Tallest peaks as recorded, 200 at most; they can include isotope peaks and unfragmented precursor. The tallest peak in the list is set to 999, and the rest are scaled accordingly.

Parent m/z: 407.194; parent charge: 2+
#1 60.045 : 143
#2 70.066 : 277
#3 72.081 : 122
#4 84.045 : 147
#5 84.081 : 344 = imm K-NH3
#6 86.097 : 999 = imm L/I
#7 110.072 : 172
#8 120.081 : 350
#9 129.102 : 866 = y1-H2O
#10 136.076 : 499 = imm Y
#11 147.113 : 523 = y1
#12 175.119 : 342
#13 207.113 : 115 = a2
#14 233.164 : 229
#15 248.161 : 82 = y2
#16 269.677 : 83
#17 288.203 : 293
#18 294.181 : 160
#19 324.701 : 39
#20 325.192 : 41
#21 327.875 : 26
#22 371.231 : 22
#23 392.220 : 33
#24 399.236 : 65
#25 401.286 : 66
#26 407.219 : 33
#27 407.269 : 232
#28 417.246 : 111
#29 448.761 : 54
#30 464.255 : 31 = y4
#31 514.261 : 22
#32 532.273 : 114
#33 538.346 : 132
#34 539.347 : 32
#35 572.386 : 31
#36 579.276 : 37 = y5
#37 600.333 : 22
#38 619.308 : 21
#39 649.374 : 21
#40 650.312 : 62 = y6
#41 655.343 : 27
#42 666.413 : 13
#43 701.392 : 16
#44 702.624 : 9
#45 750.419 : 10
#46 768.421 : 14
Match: YADCITK, 0.98
Calculated mass: 812.3738 Da
Matched intensity: 50%
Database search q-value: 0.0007

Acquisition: The sample was taken from Mus musculus. Sample conditions: material: nuclear extract; extract: GFP-trap immunoprecipitate. Cleaved with trypsin. Instrument: Q Exactive HF-X, HCD.